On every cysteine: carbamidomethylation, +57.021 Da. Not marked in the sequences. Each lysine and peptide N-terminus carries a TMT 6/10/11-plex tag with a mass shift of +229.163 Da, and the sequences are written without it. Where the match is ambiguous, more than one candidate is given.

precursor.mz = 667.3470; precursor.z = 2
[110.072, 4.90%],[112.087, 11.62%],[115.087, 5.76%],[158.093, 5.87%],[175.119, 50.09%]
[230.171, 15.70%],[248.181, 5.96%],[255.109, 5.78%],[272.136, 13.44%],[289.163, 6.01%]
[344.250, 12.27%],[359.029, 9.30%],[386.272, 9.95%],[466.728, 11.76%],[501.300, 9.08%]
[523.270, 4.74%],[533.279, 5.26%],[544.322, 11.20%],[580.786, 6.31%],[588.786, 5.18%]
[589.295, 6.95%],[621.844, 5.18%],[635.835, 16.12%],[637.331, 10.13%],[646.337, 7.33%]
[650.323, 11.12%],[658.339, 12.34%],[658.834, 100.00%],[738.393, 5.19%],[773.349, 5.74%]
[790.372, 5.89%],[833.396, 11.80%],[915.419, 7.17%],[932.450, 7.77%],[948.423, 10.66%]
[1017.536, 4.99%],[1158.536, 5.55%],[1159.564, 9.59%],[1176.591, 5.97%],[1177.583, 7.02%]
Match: RDCEAAINR
Confidence: 0.99
Formula: C50[13C]4H93N18[15N]O18S | Calculated monoisotopic mass: 1332.6771 Da | Precursor mass error: +1.7 ppm | Bonds covered: 6 of 8 | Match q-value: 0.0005 | Organism: Oreochromis niloticus | Termini: one end was not made by the enzyme
Assignments: 112.087: imm. R-NH3, 158.093: y1-NH3+, 175.119: y1+, 230.171: intact tag, 272.136: y2-NH3+, 289.163: y2+, 386.272: b1+, 466.728: b6++, 501.300: b2+, 523.270: b7++, 544.322: y5+, 658.339: precursor-H2O++, 658.834: precursor-NH3++, 773.349: b4-NH3+, 790.372: b4+, 833.396: y7+, 915.419: b6-NH3+, 932.450: b6+, 948.423: y8+

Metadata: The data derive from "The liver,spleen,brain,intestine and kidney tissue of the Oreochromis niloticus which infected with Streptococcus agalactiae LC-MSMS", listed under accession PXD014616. The sample material stems from Oreochromis niloticus niloticus. Conditions of this sample: fraction: 5. The protease used was trypsin. MS2 spectra: HCD, acquired on Q Exactive.